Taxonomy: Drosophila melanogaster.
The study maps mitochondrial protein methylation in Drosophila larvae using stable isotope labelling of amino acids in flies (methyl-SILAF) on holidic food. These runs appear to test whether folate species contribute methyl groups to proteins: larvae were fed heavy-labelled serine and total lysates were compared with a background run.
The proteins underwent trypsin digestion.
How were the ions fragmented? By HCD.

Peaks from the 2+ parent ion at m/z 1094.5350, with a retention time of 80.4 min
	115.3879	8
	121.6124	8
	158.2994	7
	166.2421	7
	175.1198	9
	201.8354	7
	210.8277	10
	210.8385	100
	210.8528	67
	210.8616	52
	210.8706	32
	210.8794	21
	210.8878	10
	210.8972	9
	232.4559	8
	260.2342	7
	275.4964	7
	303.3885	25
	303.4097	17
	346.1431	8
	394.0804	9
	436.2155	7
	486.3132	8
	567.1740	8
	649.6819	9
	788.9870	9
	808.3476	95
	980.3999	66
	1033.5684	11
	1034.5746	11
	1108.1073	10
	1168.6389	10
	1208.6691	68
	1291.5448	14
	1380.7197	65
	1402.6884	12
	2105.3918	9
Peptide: INSIELARPVDGN(+0.98)GEGESSSR
ID confidence: fairly high, 90%
PTMs: deamidation on N13 | Calculated mass: 2187.0404 Da | Precursor mass error: +6.9 ppm | Taxon: Drosophila melanogaster | Neutral mass: 2187.055 Da
Peak annotations: 175.1198 -> y1 | 436.2155 -> y4 | 808.3476 -> y8 | 980.3999 -> y10 | 1208.6691 -> b11 | 1291.5448 -> y13 | 1380.7197 -> b13